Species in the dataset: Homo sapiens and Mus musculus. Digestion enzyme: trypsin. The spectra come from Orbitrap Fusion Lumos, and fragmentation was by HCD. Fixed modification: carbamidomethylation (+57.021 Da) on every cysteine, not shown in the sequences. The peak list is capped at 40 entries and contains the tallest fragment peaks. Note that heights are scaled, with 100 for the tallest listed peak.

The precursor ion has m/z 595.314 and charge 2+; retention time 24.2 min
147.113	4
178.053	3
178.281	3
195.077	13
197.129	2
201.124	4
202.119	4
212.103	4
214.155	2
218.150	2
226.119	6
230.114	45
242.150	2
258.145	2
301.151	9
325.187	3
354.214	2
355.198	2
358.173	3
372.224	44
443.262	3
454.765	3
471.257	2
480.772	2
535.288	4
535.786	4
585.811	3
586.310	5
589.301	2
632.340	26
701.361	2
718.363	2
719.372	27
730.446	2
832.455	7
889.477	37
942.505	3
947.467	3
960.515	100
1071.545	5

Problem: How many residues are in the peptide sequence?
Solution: It has 11 residues.

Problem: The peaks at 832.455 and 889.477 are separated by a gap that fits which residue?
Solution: The separation is 57.022, consistent with glycine (G) at residue mass 57.021.

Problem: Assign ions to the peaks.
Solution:
ion	m/z
y1	147.113
y3	372.224
y4	535.288
y5	632.340
y6	719.372
y7	832.455
y8	889.477
y9	960.515
b2	230.114
b3	301.151
b4	358.173
b5	471.257
y2-NH3	258.145
y3-H2O	354.214
y3-NH3	355.198
y6-H2O	701.361
y9-H2O	942.505
y10-NH3	1071.545
y10-H2O++	535.786
b2-H2O	212.103
a2	202.119
a5	443.262
precursor-H2O++	586.310
int LS	201.124
int PQ	226.119
int AGL	242.150

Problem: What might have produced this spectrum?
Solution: TQAGLSPYPQK [99%]

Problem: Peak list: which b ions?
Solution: b2, b3, b4 and b5.

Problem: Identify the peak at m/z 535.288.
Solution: m/z 535.288 corresponds to y4, i.e. the last 4 residues (YPQK), charge 1+.

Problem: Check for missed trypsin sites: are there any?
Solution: No.